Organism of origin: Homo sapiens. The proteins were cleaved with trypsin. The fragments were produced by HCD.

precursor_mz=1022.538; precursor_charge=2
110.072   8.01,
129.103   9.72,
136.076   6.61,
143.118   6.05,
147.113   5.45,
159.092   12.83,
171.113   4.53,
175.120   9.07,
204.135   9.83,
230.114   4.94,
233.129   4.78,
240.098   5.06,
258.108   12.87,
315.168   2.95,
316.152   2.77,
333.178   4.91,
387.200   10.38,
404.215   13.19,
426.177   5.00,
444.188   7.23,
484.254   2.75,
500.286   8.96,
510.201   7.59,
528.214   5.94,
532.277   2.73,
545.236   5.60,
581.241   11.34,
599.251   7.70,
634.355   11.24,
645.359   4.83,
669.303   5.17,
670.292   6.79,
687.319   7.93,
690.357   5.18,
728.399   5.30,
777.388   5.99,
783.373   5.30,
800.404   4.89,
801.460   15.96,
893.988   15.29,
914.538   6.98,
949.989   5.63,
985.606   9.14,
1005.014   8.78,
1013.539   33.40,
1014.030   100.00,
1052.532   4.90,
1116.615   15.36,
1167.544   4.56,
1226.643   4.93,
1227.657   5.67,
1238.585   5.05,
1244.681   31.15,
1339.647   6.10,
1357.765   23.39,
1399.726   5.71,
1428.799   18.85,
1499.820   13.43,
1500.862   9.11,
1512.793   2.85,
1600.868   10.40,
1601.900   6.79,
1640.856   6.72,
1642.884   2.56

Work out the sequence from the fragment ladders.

Neutral mass 2043.061 Da (precursor m/z 1022.538, 2+).

Reading the y ions from the C-terminus, with water plus a proton (19.018) as the start:
y1 147.113: +128.095 = K
y2 204.135: +57.022 = G
y3 333.178: +129.043 = E
y4 404.215: +71.037 = A
y5 532.277: +128.062 = Q
y6 645.359: +113.082 = L/I
y7 801.460: +156.101 = R
y8 914.538: +113.078 = L/I
y10 1116.615: +202.077 = a gap that fits A + M, or D + S, or T + T (order open)
y11 1244.681: +128.066 = Q
y12 1357.765: +113.084 = L/I
y13 1428.799: +71.034 = A
y14 1499.820: +71.021 = A
y15 1600.868: +101.048 = T
From the last y ion up to MH+: 443.20 = a gap that this step does not resolve

b series from the N-terminal end, starting value H+ (1.007):
b2 258.108: +257.101 = a gap that fits A + W, or C(+57.02) + P, or E + Q (order open)
b3 444.188: +186.080 = W
b4 545.236: +101.048 = T
b6 687.319: +142.083 = a mass that would fit A + A
b7 800.404: +113.085 = L/I
b(n) 1399.726: +599.322 = a gap that this step does not resolve
b(n) 1512.793: +113.067 = L/I
b(n) 1640.856: +128.063 = Q

That gives [257.101 Da]WTAALQ[202.077 Da]LRLQAEGK; these steps do not settle the rest. Read L as L or I.

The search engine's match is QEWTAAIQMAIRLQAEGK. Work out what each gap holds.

257.101 = QE (calculated 257.101)
202.077 = MA (calculated 202.078)
Calculated mass 2043.057 Da; observed 2043.061 Da.

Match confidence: near certain
Peak assignments: 1014.03 [prec-NH3^2]; 1013.54 [prec-H2O^2]; 1244.68 [y11]; 1357.77 [y12]; 1428.80 [y13]; 801.46 [y7]; 1116.62 [y10]; 893.99 [y16^2]; 1499.82 [y14]; 404.22 [y4]; 258.11 [b2]; 159.09 [imm. W]; 1600.87 [y15]; 204.14 [y2]; 129.10 [y1-H2O]; 687.32 [b6]; 599.25 [b5-NH3]; 444.19 [b3]; 914.54 [y8]; 670.29 [b6-NH3]; 1640.86 [b14]; 528.21 [b4-NH3]; 1399.73 [b12]; 1227.66 [y11-NH3]; 949.99 [y17-NH3^2]; 545.24 [b4]; 147.11 [y1]; 783.37 [b7-NH3]; 669.30 [b6-H2O]; 240.10 [b2-H2O]; 426.18 [b3-H2O]; 230.11 [a2]; 333.18 [y3]; 800.40 [b7]; 645.36 [y6]; 315.17 [y3-H2O]; 1512.79 [b13]; 316.15 [y3-NH3]; 532.28 [y5]